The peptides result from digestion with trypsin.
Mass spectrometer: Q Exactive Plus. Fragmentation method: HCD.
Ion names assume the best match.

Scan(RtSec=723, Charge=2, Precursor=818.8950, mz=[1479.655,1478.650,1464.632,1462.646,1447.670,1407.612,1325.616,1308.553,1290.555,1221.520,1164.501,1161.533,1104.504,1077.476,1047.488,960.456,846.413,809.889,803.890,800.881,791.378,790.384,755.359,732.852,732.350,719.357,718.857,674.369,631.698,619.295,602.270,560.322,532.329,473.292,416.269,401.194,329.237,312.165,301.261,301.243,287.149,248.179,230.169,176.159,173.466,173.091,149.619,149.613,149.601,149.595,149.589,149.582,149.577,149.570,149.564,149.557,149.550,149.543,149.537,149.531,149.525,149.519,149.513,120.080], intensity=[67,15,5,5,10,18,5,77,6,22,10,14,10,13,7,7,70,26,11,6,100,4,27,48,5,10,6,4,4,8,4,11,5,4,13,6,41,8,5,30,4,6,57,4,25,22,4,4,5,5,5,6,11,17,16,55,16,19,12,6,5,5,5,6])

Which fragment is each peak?
173.09  y2
791.38  y9
1077.48  y13
1164.50  y14
1221.52  y15
1308.55  y16
329.24  b1
416.27  b2
473.29  b3
560.32  b4
674.37  b6
846.41  b8
960.46  b10
1047.49  b11
1104.50  b12
1161.53  b13
732.85  b15 2+
312.17  y3-NH3
1447.67  b15-NH3
301.24  a1
532.33  a4
809.89  precursor-H2O 2+
120.08  Imm-F
230.17  tag ion

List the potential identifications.
(+229.16)-VSGSGGGDGGSGGFRPG (prob. 0.99)